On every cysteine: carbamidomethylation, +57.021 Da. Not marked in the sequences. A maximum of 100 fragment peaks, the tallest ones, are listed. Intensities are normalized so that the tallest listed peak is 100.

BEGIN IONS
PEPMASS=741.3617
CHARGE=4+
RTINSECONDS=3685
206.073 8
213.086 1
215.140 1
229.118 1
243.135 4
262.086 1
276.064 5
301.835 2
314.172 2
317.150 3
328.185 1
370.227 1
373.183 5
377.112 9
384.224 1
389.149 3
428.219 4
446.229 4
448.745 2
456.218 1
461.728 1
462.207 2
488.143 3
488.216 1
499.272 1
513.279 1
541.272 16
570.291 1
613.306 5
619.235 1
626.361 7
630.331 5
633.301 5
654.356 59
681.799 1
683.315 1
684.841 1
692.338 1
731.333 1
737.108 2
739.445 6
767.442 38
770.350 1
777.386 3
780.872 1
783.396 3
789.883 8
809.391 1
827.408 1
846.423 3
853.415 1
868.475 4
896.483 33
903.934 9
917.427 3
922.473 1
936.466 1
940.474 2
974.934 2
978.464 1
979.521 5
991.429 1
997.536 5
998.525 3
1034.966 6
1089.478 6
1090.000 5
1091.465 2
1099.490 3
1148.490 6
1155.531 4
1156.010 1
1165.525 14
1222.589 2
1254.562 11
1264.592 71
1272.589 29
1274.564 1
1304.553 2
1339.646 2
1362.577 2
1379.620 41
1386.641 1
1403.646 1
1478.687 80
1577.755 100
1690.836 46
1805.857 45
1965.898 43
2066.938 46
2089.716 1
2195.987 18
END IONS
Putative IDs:
1. TRDPALLETCDIVVDVGGEYEPSRDR (prob. 99%)
Chemical formula: C124H200N36O46S | Calculated mass: 2961.4138 Da | Share of listed intensity explained: 85% | Bonds covered: 14 of 25 | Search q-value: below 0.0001 | From protein: MYG1 protein (SMACR_06284, A0A8S9A3L3) | Location: 51-76 | Species: Sordaria macrospora | Precursor neutral mass: 2961.418 Da | Residues the ladder does not order: T1-D3, P4-A5, G17-E21, P22-R26
Ion assignments:
213.086  int. DP
215.140  int. LE-CO
229.118  int. DI
243.135  int. LE
262.086  int. TC
276.064  int. CD
314.172  int. VVD
328.185  int. DIV
373.183  b3
377.112  int. TCD
384.224  b7++
389.149  int. CDI
448.745  b8++
456.218  int. PSRD
488.216  int. CDIV
499.272  b9++
513.279  a5
541.272  b5
613.306  y5-NH3
626.361  a6
630.331  y5
654.356  b6
681.799  y12-NH3++
731.333  y13-NH3++
737.108  precursor-NH3++++
739.445  a7
767.442  b7
780.872  y14-NH3++
783.396  b14-H2O++
896.483  b8
974.934  y17-NH3++
979.521  b9-H2O
997.536  b9
1091.465  y9-NH3
1148.490  y10-NH3
1165.525  y10
1264.592  y11
1272.589  b11
1379.620  y12
1478.687  y13
1577.755  y14
1690.836  y15
1805.857  y16
1965.898  y17
2066.938  y18
2195.987  y19

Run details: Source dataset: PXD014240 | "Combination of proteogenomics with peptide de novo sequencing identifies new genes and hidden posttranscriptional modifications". Taxonomy: Sordaria macrospora. The sample: strain: R19027 (wild type); genotype: wild type; genome: PRJNA391581; material: mycelium; time: 7 days; medium: BMM liquid medium; method: trypsin digestion, pH 8. Enzyme used for proteolysis: trypsin.